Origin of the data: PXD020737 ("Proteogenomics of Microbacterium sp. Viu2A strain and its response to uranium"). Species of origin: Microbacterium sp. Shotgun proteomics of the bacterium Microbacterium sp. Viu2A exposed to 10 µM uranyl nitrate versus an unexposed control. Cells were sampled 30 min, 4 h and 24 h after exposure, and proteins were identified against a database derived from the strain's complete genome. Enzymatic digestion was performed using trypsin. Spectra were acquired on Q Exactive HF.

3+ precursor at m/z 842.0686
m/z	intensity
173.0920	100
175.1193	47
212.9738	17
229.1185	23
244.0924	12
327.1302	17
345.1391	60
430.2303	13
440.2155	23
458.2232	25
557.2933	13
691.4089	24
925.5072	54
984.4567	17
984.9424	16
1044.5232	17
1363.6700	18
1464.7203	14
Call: TAGDLVEATSDTGSFM[Oxidation]SFSSTLKR
Estimated confidence: good, 90%
Elemental formula: C106H170N28O41S
Monoisotopic mass: 2523.1799 Da
Error: +1.6 ppm
Explained intensity: 90%
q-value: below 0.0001
Observed mass: 2523.184 Da
Order not shown by the fragments: T1-A2, G3-D4, E7-D11, G13-M16, S17-F18, S19-K23
Fragment matches: b2 173.0920, y1 175.1193, int DL 229.1185, int AGD 244.0924, b4-H2O 327.1302, b4 345.1391, a5 430.2303, b5-H2O 440.2155, b5 458.2232, b6 557.2933, y6 691.4089, y8 925.5072, y18++ 984.4567, y12 1363.6700, y13 1464.7203